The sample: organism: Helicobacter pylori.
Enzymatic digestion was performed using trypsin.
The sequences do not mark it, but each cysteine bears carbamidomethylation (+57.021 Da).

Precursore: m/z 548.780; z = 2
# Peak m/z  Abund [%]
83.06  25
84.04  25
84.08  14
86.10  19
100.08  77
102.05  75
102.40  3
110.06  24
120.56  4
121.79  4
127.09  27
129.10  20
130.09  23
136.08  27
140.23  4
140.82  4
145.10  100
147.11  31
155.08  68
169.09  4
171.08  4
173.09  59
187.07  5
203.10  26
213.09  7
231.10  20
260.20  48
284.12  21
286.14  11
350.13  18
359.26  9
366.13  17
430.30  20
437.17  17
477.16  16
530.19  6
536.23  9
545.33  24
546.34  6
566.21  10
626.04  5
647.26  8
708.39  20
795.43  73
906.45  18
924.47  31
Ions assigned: 84.04 is imm. E-H2O | 84.08 is imm. K-NH3 | 86.10 is imm. L/I | 102.05 is imm. E | 129.10 is y1-H2O | 130.09 is y1-NH3 | 136.08 is imm. Y | 145.10 is a2 | 147.11 is y1 | 155.08 is b2-H2O | 173.09 is b2 | 187.07 is int. DA | 203.10 is int. TE-CO | 213.09 is int. TE-H2O | 231.10 is int. TE | 260.20 is y2 | 284.12 is b3-H2O | 350.13 is int. YDA | 359.26 is y3 | 366.13 is int. SYD | 430.30 is y4 | 437.17 is int. SYDA | 545.33 is y5 | 708.39 is y6 | 795.43 is y7 | 906.45 is y8-H2O | 924.47 is y8
Candidate: ATESYDAVIK
Confidence: firm, 99%
PTMs: none; Share of listed intensity explained: 77%; Bonds covered: 8 of 9; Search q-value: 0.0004; Measured neutral mass: 1095.545 Da